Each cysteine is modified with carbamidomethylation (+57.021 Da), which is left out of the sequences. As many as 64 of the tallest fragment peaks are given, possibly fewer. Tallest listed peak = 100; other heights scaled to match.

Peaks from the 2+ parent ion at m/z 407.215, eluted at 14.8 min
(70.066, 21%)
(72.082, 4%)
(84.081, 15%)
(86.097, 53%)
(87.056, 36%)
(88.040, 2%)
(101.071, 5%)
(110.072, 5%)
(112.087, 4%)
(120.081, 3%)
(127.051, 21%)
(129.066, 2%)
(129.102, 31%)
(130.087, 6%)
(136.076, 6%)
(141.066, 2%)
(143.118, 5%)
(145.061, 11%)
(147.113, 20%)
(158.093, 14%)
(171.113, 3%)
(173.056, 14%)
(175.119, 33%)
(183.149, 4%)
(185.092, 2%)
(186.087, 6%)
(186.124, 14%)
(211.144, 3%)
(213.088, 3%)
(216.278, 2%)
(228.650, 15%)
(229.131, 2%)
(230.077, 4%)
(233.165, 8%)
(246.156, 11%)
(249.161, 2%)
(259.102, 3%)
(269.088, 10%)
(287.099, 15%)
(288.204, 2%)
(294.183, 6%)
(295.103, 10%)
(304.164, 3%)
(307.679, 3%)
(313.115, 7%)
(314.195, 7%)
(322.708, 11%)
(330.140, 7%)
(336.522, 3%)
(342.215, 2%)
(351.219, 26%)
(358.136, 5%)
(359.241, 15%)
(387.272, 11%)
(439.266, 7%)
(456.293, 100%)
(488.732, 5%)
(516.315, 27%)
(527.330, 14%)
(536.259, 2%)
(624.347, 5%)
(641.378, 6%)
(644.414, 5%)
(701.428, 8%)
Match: GDNAPLAR - 99%
Theoretical neutral mass: 812.4141 Da
Explained intensity: 59%
Bonds covered: 6 of 7
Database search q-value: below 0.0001
From protein: Large ribosomal subunit protein bL17 (rplQ, Q0RRP2)
Protein positions: 105-112
Taxon: Frankia alni
Precursor neutral mass: 812.415 Da
Order taken from the database: G1-D2
Peak annotations:
m/z 70.07: P immonium
m/z 86.10: L/I immonium
m/z 87.06: N immonium
m/z 88.04: D immonium
m/z 112.09: R-17 immonium
m/z 145.06: a2
m/z 158.09: y1-17
m/z 173.06: b2
m/z 175.12: y1
m/z 183.15: internal PL-28
m/z 186.09: internal NA
m/z 211.14: internal PL
m/z 228.65: y4^2+
m/z 229.13: y2-17
m/z 230.08: internal DN
m/z 246.16: y2
m/z 259.10: a3
m/z 269.09: b3-18
m/z 287.10: b3
m/z 330.14: a4
m/z 342.22: y3-17
m/z 358.14: b4
m/z 359.24: y3
m/z 439.27: y4-17
m/z 456.29: y4
m/z 527.33: y5
m/z 624.35: y6-17
m/z 641.38: y6
Further peaks fit a co-eluting peptide: LGKEVIR [z=2] - b2 171.11, y2 288.20, y3 387.27, y4 516.32, y5 644.41, y6 701.43

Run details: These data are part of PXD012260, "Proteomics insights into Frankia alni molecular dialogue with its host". Material from Frankia alni ACN14a was analysed. Proteins briefly run into SDS-PAGE, excised as a single band, trypsin-digested; peptides analysed by nanoLC-MS/MS on a Q Exactive HF. Sample conditions: strain: ACN14a. Proteins were digested with trypsin.